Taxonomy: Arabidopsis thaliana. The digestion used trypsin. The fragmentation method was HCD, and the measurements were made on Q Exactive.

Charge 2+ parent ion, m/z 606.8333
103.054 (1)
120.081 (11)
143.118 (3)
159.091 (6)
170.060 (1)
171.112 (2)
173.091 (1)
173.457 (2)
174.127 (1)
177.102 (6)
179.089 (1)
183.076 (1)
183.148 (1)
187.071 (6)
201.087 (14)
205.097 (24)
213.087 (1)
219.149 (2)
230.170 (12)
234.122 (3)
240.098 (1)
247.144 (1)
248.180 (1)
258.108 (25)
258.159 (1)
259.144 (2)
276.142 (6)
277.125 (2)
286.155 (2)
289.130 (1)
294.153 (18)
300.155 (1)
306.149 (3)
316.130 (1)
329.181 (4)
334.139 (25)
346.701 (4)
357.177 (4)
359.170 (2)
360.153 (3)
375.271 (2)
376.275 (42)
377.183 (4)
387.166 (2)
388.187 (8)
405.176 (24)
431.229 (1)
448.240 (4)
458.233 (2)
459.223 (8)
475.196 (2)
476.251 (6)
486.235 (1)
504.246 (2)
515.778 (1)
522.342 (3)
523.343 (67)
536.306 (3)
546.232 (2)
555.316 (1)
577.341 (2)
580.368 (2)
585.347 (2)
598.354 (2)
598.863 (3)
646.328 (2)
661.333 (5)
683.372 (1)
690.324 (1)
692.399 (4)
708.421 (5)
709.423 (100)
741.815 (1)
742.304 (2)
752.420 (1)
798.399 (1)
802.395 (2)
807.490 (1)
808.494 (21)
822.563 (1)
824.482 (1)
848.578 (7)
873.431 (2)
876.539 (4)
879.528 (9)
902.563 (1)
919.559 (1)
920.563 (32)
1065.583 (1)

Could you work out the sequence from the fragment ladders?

The precursor ion at m/z 606.8333 carries charge 2+, so its neutral mass is 1211.652 Da.

y-ion ladder, read starting at the C-terminus, from H2O plus a proton (19.018):
y1 376.275: +357.257 = K(+229.16)
y2 523.343: +147.068 = F
y3 709.423: +186.080 = W
y4 808.494: +99.071 = V
y5 879.528: +71.034 = A
y7 1065.583: +186.055 = a gap (could be A + D, or E + G, in either order)
Beyond the last y ion, up to the whole peptide (MH+): 147.08 = F

b series from the N-terminal end, starting value H+ (1.007):
b2 205.097: +204.090 = a gap (could be F + G, in either order)
b3 334.139: +129.042 = E
b4 405.176: +71.037 = A
b5 504.246: +99.070 = V
b6 690.324: +186.078 = W
Beyond the last b ion, up to the whole peptide (MH+, less water): 504.32 = a gap (could be F + K(+229.16), in either order)

Across the two ladders, b 205.097 to the complement of y 1065.583: 57.01 = G

Calculated mass 1211.654 Da; matched peptide FGEAVWFK[+229.1629].

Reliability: firm, 99%
Fragment ions: y1 376.275; y2 523.343; y3 709.423; y4 808.494; y5 879.528; y7 1065.583; b2 205.097; b3 334.139; b4 405.176; b5 504.246; b6 690.324; y3-NH3 692.399; b3-H2O 316.130; b4-H2O 387.166; b5-H2O 486.235; a2 177.102; a4 377.183; a5 476.251; internal AV-CO 143.118; internal AV 171.112; internal EA-CO 173.091; internal EA-H2O 183.076; internal GE 187.071; internal EA 201.087; internal GEA-H2O 240.098; internal GEA 258.108; internal VW-CO 258.159; internal VW 286.155; internal EAV 300.155; internal GEAV 357.177; F immonium 120.081; W immonium 159.091; tag ion 230.170